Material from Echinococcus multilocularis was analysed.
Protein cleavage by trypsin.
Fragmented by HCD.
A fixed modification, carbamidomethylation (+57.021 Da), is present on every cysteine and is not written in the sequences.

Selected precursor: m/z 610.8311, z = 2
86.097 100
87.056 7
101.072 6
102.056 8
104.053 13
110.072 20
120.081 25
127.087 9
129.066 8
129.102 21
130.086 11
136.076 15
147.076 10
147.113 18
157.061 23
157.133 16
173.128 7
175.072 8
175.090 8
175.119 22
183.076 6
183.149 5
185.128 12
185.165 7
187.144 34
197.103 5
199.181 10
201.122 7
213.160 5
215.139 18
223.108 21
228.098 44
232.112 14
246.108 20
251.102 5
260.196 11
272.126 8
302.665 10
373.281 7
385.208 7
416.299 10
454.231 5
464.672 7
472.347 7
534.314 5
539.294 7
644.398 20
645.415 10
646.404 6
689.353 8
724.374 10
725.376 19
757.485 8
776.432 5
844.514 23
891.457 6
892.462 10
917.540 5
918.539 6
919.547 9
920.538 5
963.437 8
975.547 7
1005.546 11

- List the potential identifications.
  SSAMSLGDVLLK, almost certain

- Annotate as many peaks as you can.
  86.10 is immonium L/I, 104.05 is immonium M, 129.10 is y(1)-H2O, 130.09 is y(1)-NH3, 147.08 is a(2), 147.11 is y(1), 157.06 is b(2)-H2O, 173.13 is int SL-CO, 175.07 is b(2), 185.17 is int VL-CO, 201.12 is int SL, 213.16 is int VL, 228.10 is b(3)-H2O, 246.11 is b(3), 260.20 is y(2), 272.13 is int GDV, 373.28 is y(3), 385.21 is int LGDV, 472.35 is y(4), 644.40 is y(6), 757.49 is y(7), 844.51 is y(8), 975.55 is y(9)

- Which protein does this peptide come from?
  Expressed protein (EmuJ_000303000, A0A068XT66), residues 727 to 738.

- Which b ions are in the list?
  b2 and b3.

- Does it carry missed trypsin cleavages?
  No site was missed.

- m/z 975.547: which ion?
  m/z 975.547 is y(9): the last 9 residues (MSLGDVLLK), charge 1+.